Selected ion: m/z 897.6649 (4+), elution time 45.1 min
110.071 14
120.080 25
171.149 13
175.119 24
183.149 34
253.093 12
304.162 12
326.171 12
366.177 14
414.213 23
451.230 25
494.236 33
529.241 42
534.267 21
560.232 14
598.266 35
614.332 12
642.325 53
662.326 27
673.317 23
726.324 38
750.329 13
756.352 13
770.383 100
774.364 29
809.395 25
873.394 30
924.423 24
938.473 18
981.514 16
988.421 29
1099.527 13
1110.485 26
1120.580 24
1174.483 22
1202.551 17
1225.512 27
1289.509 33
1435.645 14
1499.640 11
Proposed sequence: YIHDIQPAC[+47.9847]LIGNNHHITPIDGEDFQM[+15.9949]FER, 85% / other, 15%
Molecular formula: C156H231N43O51S2; Backbone bonds with an ion: 16 of 29; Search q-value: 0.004; Residues whose order the peaks leave open: Y1-H3, P7-A8, C9-L10, I11-T18, P19-I20, G22-E23
Peak labels: {"immonium H": 110.07, "immonium F": 120.08, "y1": 175.12, "int. HD": 253.09, "y2": 304.16, "int. PID": 326.17, "int. IHD": 366.18, "b3": 414.21, "y3": 451.23, "int. HDIQ": 494.24, "b4": 529.24, "y4-CH4SO": 534.27, "y4": 598.27, "a5": 614.33, "b5": 642.33, "y5-CH4SO": 662.33, "y5": 726.32, "y12^2": 750.33, "b6": 770.38, "y6-CH4SO": 809.40, "y6": 873.39, "y7-CH4SO": 924.42, "b8": 938.47, "y7": 988.42, "y9-CH4SO": 1110.49, "y9": 1174.48, "b10": 1202.55, "y10-CH4SO": 1225.51, "y10": 1289.51, "y12-CH4SO": 1435.65, "y12": 1499.64}

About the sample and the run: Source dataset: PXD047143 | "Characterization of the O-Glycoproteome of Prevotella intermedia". The sample material stems from Prevotella intermedia ATCC 25611 = DSM 20706. Conditions of this sample: strain: ATCC 25611. Cleaved with trypsin. The spectra were recorded on Orbitrap Fusion Lumos.